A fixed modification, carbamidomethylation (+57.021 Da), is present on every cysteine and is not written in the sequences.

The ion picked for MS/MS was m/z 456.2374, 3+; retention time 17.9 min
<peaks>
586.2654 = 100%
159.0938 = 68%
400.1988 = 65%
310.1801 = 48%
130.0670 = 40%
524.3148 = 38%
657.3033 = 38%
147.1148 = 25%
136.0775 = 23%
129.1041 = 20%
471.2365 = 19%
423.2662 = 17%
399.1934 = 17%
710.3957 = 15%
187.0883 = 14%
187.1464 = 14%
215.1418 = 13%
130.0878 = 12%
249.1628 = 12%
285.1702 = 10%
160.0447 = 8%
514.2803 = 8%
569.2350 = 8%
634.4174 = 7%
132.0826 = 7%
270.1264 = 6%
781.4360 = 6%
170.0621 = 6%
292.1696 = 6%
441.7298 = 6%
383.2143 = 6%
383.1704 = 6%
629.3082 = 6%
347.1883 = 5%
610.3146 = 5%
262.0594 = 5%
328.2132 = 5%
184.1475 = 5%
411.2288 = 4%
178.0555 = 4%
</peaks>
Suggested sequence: RQDADAWTLYK
Confidence: highly likely
Elemental formula: C61H91N17O19
Matched intensity: 77%
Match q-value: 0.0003
Taxon: Mus musculus
Precursor neutral mass: 1365.690 Da
Peak assignments:
<peaks>
586.2654 = 100% <b5>
159.0938 = 68% <imm(W)>
400.1988 = 65% <b3>
310.1801 = 48% <y2>
130.0670 = 40% <unassigned>
524.3148 = 38% <y4>
657.3033 = 38% <b6>
147.1148 = 25% <y1>
136.0775 = 23% <imm(Y)>
129.1041 = 20% <y1-H2O>
471.2365 = 19% <b4>
423.2662 = 17% <y3>
399.1934 = 17% <unassigned>
710.3957 = 15% <y5>
187.0883 = 14% <unassigned>
187.1464 = 14% <int TL-CO>
215.1418 = 13% <int TL>
130.0878 = 12% <y1-NH3>
249.1628 = 12% <unassigned>
285.1702 = 10% <b2>
160.0447 = 8% <unassigned>
514.2803 = 8% <unassigned>
569.2350 = 8% <b5-NH3>
634.4174 = 7% <unassigned>
132.0826 = 7% <unassigned>
270.1264 = 6% <unassigned>
781.4360 = 6% <y6>
170.0621 = 6% <unassigned>
292.1696 = 6% <y2-H2O>
441.7298 = 6% <unassigned>
383.2143 = 6% <unassigned>
383.1704 = 6% <b3-NH3>
629.3082 = 6% <a6>
347.1883 = 5% <y5-NH3++>
610.3146 = 5% <unassigned>
262.0594 = 5% <unassigned>
328.2132 = 5% <unassigned>
184.1475 = 5% <unassigned>
411.2288 = 4% <unassigned>
178.0555 = 4% <unassigned>
</peaks>

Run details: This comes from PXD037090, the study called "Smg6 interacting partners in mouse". The sample derives from Mus musculus. Adult mouse testis lysate in nondenaturing buffer; IP with anti-SMG6, anti-SMG7 or rabbit IgG on Dynabeads Protein G; washed; nanoLC (C18, 30 min gradient) Orbitrap MS with HCD data-dependent acquisition. Experimental condition: material: testis lysate; treatment: immunoprecipitation with anti-SMG7. Digested with trypsin. Precursors were fragmented using HCD; instrument: LTQ Orbitrap Elite.